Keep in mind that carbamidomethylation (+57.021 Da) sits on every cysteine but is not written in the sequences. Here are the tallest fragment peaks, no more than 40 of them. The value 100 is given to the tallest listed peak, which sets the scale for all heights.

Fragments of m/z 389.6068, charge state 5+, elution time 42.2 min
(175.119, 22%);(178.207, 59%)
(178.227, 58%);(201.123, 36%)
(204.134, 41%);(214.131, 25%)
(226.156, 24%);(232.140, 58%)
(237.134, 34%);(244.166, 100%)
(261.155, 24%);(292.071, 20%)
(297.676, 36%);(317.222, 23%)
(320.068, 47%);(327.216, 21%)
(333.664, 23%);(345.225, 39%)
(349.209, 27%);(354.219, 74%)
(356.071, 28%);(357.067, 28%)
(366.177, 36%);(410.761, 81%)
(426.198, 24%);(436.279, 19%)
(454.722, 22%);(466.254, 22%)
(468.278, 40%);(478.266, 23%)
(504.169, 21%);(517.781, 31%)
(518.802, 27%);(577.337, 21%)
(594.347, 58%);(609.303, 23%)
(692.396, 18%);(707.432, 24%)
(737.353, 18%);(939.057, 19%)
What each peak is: y2 +PK 244.166, y5 +GRH 594.347, y5(2+) 297.676, y6 +I 707.432, y6(2+) 354.219, y7(2+) +L 410.761, y8(2+) +D 468.278, y9(2+) +T 518.802, y2-H2O 226.156, int(IGR) 327.216, int(DLH) 366.177
Possible peptides:
1. K[+114.0429]DLHDANTDLIGRHPK, 0.90
Mods: a diglycine remnant of ubiquitin on K1
Formula: C82H134N28O27
Monoisotopic mass: 1942.9973 Da
Taxon: Homo sapiens
Residues whose order the peaks leave open: K1-N7, G12-H14, P15-K16

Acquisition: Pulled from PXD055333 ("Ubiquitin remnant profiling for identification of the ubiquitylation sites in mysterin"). Taxon: Homo sapiens. Conditions of this sample: strain: HEK293T; material: cells; genotype: mysterin wild type overexpression; extract: K-ε-GG ubiquitin remnant peptide enrichment. Enzymatic digestion was performed using trypsin. Spectra were recorded on Orbitrap Fusion Lumos using HCD fragmentation.